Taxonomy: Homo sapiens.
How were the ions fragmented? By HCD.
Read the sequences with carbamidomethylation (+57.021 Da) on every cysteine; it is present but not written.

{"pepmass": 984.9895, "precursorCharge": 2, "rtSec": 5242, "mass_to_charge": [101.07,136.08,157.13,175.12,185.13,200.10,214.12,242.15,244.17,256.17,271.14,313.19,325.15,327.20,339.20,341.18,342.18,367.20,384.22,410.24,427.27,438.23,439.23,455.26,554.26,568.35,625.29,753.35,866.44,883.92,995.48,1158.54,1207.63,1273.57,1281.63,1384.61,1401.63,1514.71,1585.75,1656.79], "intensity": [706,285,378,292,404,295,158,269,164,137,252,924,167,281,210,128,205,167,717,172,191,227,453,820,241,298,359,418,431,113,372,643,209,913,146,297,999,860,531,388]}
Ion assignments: 175.12 [y1 +R], 439.23 [y3 +TY], 554.26 [y4 +D], 625.29 [y5 +A], 753.35 [y6 +Q], 866.44 [y7 +L], 995.48 [y8 +E], 1158.54 [y9 +Y], 1273.57 [y10 +D], 1401.63 [y11 +Q], 1514.71 [y12 +L], 1585.75 [y13 +A], 1656.79 [y14 +A], 185.13 [b2 +AL], 313.19 [b3 +Q], 384.22 [b4 +A], 455.26 [b5 +A], 568.35 [b6 +L], 1384.61 [y11-NH3], 883.92 [y15-H2O^2+], 367.20 [b4-NH3], 438.23 [b5-NH3], 157.13 [a2], 427.27 [a5], 200.10 [internal-QA], 242.15 [internal-LQ], 256.17 [internal-AAL], 271.14 [internal-QAA], 101.07 [immonium Q], 136.08 [immonium Y]
Potential peptides:
1. ALQAALQDYELQADTYR (almost certain)
Modified residues: none
Chemical formula: C86H133N23O30
Theoretical neutral mass: 1967.9589 Da
Backbone bonds with an ion: 14 of 16
Protein: Envoplakin (EVPL, Q92817)
Residues: 813-829
Organism: Homo sapiens
Neutral mass: 1967.964 Da